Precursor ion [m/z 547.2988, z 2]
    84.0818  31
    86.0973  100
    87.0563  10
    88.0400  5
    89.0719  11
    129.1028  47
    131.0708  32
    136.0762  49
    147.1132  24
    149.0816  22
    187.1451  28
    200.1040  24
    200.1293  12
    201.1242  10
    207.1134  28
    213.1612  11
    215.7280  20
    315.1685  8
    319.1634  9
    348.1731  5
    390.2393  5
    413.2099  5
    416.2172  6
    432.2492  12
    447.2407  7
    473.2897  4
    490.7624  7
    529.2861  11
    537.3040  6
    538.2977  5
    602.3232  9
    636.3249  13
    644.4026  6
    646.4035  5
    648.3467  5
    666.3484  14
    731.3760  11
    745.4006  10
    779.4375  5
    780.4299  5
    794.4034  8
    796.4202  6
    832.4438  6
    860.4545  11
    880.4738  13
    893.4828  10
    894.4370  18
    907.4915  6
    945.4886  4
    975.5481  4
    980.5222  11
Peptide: LSNLEFKDK, 99%
Modifications: none
Theoretical neutral mass: 1092.5815 Da
Matched intensity: 43%
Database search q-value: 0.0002
Protein: Clathrin heavy chain (PF3D7_1219100, Q8I5L6)
Measured neutral mass: 1092.583 Da
Order not fixed by the main ion series: none
Labelled peaks:
mz,ion
147.1132,y_1
390.2393,y_3
537.3040,y_4
666.3484,y_5
779.4375,y_6
893.4828,y_7
447.2407,y_7++
980.5222,y_8
490.7624,y_8++
201.1242,b_2
315.1685,b_3
832.4438,b_7
129.1028,y_1-H2O
648.3467,y_5-H2O
538.2977,precursor-H2O++
84.0818,immonium K-NH3
86.0973,immonium L/I
87.0563,immonium N
88.0400,immonium D

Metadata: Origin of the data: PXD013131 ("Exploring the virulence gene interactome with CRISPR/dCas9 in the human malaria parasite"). In terms of species, the sample is from Plasmodium falciparum 3D7. Experimental condition: strain: 3D7. The digest was prepared with trypsin. Tandem mass spectra were obtained on Q Exactive HF-X by means of HCD fragmentation.